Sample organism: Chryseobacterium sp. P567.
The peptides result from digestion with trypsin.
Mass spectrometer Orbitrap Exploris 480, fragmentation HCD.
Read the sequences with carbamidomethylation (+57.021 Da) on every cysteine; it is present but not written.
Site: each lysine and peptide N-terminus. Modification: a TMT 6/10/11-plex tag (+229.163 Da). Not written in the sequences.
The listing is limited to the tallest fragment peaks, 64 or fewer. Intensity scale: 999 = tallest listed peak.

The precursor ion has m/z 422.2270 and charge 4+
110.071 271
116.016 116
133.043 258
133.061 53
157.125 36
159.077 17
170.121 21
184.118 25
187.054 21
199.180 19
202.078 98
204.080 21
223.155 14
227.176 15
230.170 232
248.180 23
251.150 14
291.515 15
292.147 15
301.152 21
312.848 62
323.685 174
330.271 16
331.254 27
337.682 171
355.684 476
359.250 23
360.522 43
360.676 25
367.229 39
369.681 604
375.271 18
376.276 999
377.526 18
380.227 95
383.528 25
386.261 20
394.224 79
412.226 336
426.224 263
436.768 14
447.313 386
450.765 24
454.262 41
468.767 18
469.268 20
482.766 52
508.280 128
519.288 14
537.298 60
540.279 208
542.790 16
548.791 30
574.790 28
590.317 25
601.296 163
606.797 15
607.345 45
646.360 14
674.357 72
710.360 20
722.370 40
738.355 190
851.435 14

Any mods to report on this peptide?
Affirmative: oxidation on M3.

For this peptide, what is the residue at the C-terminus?
It is lysine (K).

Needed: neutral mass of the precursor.
The value is 1684.879 Da, the product of (m/z − 1.00728) and 4.

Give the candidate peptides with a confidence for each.
HSM(ox)HIIDCAK
Conf.: confident

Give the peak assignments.
m/z 110.071: immonium H
m/z 133.043: immonium C(cam)
m/z 184.118: b1(2+)
m/z 199.180: internal II-CO
m/z 223.155: internal HI-CO
m/z 227.176: internal II
m/z 230.170: intact tag
m/z 251.150: internal HI
m/z 292.147: b3-H2O(2+)
m/z 301.152: b3(2+)
m/z 359.250: y1-NH3
m/z 360.522: b7(3+)
m/z 360.676: b4-H2O(2+)
m/z 367.229: b1
m/z 369.681: b4(2+)
m/z 376.276: y1
m/z 426.224: b5(2+)
m/z 447.313: y2
m/z 454.262: b2
m/z 482.766: b6(2+)
m/z 537.298: b3-CH4SO
m/z 540.279: b7(2+)
m/z 590.317: y3-NH3
m/z 601.296: b3
m/z 607.345: y3
m/z 674.357: b4-CH4SO
m/z 710.360: a4
m/z 722.370: y4
m/z 738.355: b4
m/z 851.435: b5

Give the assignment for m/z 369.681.
The signal at m/z 369.681 corresponds to b4(2+), namely the first 4 residues (HSMH), charge 2+.